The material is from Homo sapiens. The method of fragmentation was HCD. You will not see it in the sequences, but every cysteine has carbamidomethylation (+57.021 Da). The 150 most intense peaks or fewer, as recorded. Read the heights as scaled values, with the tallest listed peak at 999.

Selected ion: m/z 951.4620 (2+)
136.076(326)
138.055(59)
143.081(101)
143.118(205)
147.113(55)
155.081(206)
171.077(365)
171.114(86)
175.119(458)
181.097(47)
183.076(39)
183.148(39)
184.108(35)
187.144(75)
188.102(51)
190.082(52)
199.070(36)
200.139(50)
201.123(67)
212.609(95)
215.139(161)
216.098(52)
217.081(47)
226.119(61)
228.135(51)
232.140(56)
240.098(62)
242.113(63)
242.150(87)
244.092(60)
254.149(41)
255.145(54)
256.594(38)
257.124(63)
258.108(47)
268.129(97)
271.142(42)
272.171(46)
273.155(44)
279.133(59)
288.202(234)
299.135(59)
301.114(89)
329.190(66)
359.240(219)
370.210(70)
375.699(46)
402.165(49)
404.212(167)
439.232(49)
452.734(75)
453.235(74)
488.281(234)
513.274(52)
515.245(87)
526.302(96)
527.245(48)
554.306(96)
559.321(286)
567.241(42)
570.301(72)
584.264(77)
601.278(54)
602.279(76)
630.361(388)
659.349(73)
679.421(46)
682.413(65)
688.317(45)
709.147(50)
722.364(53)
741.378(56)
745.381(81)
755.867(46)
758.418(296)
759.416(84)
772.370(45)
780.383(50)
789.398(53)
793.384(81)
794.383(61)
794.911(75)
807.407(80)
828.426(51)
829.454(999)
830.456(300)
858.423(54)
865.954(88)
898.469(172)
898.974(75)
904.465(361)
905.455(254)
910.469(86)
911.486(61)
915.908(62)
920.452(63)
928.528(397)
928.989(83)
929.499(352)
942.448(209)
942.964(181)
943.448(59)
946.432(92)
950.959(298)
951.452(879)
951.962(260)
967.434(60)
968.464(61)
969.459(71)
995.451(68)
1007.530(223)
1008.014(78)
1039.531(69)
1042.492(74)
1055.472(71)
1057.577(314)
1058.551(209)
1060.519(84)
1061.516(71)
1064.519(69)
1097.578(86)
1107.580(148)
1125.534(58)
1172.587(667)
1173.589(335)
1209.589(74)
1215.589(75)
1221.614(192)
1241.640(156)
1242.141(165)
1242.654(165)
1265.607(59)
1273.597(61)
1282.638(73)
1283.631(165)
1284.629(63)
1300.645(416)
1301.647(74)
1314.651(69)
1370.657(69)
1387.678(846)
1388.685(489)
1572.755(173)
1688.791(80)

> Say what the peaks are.
y1 +R 175.119
y2 +L 288.202
y3 +A 359.240
y4 +E 488.281
y5 +A 559.321
y6 +A 630.361
y7 +Q 758.418
y8 +A 829.454
y9 +V 928.528
y10 +E 1057.577
y11 +D 1172.587
y12 +Q 1300.645
y13 +S 1387.678
y15 +GQ 1572.755
b2 +LT 215.139
b5 +DGQ 515.245
b6 +S 602.279
y7-NH3 741.378
y9-NH3 911.486
y12-H2O 1282.638
y12-NH3 1283.631
y13-NH3 1370.657
b6-H2O 584.264
b10-H2O 1055.472
a2 187.144
precursor-H2O²⁺ 942.448
precursor-NH3²⁺ 942.964
AA internal 143.081
VA-CO internal 143.118
VA internal 171.114
QS-CO internal 188.102
TD-H2O internal 199.070
QS internal 216.098
TD internal 217.081
QD internal 244.092
AQA internal 271.142
DGQ internal 301.114
VAQA internal 370.210
TDGQ internal 402.165
y7 isotope 759.416
y8 isotope 830.456
y11 isotope 1173.589
y12-NH3 isotope 1284.629
y12 isotope 1301.647
y13 isotope 1388.685

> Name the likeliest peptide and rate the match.
LTDGQSQDEVAQAAEALR, 0.99

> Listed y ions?
y1, y2, y3, y4, y5, y6, y7, y8, y9, y10, y11, y12, y13 and y15.

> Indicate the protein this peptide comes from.
Collagen alpha-6(VI) chain (COL6A6, A6NMZ7), residues 1109 to 1126.

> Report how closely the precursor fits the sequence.
Taking 951.4636 as the calculated m/z, the error equals -1.7 ppm.

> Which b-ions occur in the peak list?
b2, b5 and b6.